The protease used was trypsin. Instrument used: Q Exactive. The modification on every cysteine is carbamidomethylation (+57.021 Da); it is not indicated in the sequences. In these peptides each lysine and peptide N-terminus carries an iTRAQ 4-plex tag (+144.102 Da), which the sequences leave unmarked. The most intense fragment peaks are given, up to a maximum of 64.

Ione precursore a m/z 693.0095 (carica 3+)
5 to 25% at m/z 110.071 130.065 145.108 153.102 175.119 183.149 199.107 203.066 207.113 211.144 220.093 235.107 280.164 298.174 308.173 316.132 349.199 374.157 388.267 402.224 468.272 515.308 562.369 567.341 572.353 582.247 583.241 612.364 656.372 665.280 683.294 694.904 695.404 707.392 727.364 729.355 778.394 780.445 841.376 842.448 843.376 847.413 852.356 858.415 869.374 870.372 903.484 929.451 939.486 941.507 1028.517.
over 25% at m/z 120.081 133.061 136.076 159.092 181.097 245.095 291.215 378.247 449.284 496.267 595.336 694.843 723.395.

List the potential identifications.
YCNTWPM[+15.9949]AISMLASK (prob. 95%)

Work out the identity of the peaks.
* 291.215 = y1
* 378.247 = y2
* 449.284 = y3
* 562.369 = y4
* 780.445 = y6
* 308.173 = b1
* 582.247 = b3
* 683.294 = b4
* 869.374 = b5
* 665.280 = b4-H2O
* 841.376 = a5
* 316.132 = int(PM[+15.9949]A)
* 136.076 = immonium Y
* 159.092 = immonium W
* 145.108 = intact tag

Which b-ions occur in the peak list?
b1, b3, b4 and b5.